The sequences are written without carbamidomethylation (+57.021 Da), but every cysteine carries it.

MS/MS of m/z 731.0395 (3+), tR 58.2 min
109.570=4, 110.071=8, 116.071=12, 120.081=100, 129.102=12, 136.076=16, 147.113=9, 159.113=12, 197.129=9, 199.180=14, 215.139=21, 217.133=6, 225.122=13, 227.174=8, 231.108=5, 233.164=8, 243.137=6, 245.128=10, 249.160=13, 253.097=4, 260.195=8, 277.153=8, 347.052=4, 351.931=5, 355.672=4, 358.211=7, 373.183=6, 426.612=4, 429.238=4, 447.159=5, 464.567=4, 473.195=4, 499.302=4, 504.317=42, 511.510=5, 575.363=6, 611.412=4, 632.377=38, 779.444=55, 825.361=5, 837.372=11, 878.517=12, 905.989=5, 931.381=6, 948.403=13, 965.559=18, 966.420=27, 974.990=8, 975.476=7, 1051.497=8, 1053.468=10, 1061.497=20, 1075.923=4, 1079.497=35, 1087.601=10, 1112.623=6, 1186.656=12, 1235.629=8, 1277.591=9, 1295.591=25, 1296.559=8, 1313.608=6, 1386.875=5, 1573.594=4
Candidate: [+42.0106]-TVIGDHGDELFSVFGAPFLK, 0.99
Modifications: acetylation on the N-terminus; Elemental formula: C103H151N23O30; Calculated mass: 2190.0997 Da; Protein: Liver carboxylesterase 1 (CES1, P23141); Protein positions: 463-482; Species: Homo sapiens; Measured neutral mass: 2190.097 Da; Residues the ladder does not order: T1-V2, I3-D8, P17-F18
Fragment ions:
* 110.07 = imm H
* 116.07 = a1
* 120.08 = imm F
* 129.10 = y1-18
* 147.11 = y1
* 215.14 = a2
* 217.13 = PF-28 internal
* 225.12 = b2-18
* 243.14 = b2
* 245.13 = PF internal
* 260.20 = y2
* 358.21 = PFL internal
* 504.32 = y4
* 575.36 = y5
* 632.38 = y6
* 779.44 = y7
* 837.37 = b8
* 878.52 = y8
* 948.40 = b9-18
* 965.56 = y9
* 966.42 = b9
* 974.99 = y18^2+
* 1061.50 = b10-18
* 1079.50 = b10
* 1112.62 = y10
* 1295.59 = b12-18
* 1313.61 = b12

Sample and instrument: Sample species: Homo sapiens. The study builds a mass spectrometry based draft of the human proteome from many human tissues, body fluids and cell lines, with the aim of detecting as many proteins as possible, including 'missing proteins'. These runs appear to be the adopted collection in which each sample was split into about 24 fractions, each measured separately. Cleavage enzyme: trypsin. Fragmentation method: HCD.